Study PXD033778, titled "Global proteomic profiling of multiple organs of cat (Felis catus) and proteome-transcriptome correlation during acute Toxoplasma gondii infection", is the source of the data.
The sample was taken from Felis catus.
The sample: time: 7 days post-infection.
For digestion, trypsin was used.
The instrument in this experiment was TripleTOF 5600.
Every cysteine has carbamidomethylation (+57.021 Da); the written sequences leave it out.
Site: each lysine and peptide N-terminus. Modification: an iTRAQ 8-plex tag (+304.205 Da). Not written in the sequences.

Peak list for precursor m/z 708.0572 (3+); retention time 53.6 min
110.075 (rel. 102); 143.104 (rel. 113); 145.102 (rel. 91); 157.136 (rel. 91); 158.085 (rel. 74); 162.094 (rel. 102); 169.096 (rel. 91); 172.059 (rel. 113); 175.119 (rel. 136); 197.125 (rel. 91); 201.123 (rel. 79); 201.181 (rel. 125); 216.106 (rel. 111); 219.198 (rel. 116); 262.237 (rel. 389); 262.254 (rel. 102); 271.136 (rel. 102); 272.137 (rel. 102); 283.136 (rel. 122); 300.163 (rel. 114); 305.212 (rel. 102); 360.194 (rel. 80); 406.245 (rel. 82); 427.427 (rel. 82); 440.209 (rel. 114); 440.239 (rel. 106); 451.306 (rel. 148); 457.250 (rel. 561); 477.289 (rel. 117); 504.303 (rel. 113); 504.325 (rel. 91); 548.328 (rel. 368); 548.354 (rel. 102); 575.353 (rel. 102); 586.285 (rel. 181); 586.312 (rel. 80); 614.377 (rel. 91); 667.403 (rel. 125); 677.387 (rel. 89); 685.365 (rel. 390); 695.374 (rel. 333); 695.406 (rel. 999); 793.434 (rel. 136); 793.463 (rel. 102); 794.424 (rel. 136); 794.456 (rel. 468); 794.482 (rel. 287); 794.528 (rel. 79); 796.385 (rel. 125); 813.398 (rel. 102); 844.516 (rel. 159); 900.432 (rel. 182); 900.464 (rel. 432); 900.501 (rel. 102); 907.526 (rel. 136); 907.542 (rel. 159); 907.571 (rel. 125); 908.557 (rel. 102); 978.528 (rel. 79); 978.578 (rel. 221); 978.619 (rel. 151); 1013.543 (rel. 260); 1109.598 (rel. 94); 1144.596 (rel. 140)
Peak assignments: 169.096 = internal PA, 175.119 = y1, 201.123 = internal LS, 272.137 = y2-NH3, 305.212 = intact tag, 360.194 = y3, 457.250 = y4, 477.289 = b2, 548.328 = b3, 586.285 = y5, 667.403 = a4, 677.387 = b4-H2O, 685.365 = y6, 695.406 = b4, 794.482 = b5, 796.385 = y7-NH3, 900.464 = y8, 907.542 = b6, 978.578 = b7, 1013.543 = y9, 1144.596 = y10
Ranked matches:
1) TAAFVLAMLSQVEPANR, probability 99%
Elemental formula: C87[13C]7H156N25[15N]O27S | Explained intensity: 48% | Bond coverage: 13 of 16 | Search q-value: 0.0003 | Protein: RNA helicase (DDX19A, A0ABI7WAQ4) | Protein positions: 184-200 | Neutral mass: 2121.150 Da